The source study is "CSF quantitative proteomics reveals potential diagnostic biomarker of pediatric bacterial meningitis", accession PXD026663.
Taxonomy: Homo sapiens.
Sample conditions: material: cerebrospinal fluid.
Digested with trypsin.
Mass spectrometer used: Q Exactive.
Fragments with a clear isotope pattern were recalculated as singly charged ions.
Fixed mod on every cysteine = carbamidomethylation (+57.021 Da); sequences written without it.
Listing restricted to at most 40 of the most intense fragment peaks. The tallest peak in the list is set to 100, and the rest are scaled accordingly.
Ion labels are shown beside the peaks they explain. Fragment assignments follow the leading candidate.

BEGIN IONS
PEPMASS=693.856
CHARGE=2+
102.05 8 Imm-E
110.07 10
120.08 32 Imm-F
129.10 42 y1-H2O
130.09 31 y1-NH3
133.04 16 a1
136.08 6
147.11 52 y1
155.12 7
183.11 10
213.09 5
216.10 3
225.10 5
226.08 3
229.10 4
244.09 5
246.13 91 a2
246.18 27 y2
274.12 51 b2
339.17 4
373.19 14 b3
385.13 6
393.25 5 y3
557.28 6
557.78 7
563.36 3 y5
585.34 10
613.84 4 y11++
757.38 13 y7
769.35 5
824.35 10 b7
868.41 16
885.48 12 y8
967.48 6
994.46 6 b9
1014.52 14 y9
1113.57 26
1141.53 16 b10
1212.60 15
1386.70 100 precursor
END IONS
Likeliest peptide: CLVEKGDVAFVK with a sodium ion in place of a proton (+21.982 Da); the site is not settled (90%)
Neutral mass: 1385.697 Da